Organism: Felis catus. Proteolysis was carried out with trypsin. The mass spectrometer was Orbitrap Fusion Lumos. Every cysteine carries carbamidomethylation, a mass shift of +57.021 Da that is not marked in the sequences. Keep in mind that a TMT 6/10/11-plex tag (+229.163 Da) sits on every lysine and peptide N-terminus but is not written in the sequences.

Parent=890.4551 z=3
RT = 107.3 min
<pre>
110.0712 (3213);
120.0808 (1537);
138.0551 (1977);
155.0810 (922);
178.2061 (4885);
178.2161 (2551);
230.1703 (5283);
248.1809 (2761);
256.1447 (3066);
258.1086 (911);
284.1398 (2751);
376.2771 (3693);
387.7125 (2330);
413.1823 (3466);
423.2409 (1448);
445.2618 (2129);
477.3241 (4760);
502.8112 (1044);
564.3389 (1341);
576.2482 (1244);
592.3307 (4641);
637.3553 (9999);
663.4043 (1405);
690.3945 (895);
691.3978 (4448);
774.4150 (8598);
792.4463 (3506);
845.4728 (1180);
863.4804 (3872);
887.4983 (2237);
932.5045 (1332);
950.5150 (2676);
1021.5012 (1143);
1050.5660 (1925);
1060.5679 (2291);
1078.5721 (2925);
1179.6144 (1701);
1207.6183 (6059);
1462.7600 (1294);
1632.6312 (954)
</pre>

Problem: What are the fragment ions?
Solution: 376.2771 = y(1)+, 477.3241 = y(2)+, 637.3553 = y(3)+, 774.4150 = y(4)+, 387.7125 = y(4)++, 887.4983 = y(5)+, 1050.5660 = y(6)+, 1179.6144 = y(7)+, 445.2618 = b(2)+, 592.3307 = b(3)+, 691.3978 = b(4)+, 792.4463 = b(5)+, 863.4804 = b(6)+, 950.5150 = b(7)+, 1078.5721 = b(8)+, 1207.6183 = b(9)+, 845.4728 = b(6)-H2O+, 932.5045 = b(7)-H2O+, 1060.5679 = b(8)-H2O+, 564.3389 = a(3)+, 663.4043 = a(4)+, 256.1447 = PW-CO internal, 258.1086 = QE internal, 284.1398 = PW internal, 413.1823 = EPW internal, 576.2482 = PWEY internal, 110.0712 = imm H, 120.0808 = imm F, 230.1703 = whole tag

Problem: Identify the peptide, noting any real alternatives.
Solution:
* TNFVTASQEPWEYIHCTK (99%)

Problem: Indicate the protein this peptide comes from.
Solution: Sushi domain-containing protein (CFH, A0ABI7ZF47), residues 359 to 376.

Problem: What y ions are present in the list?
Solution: y1, y2, y3, y4, y5, y6 and y7.

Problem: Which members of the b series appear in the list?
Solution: b2, b3, b4, b5, b6, b7, b8 and b9.

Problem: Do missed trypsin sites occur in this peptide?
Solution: No, none.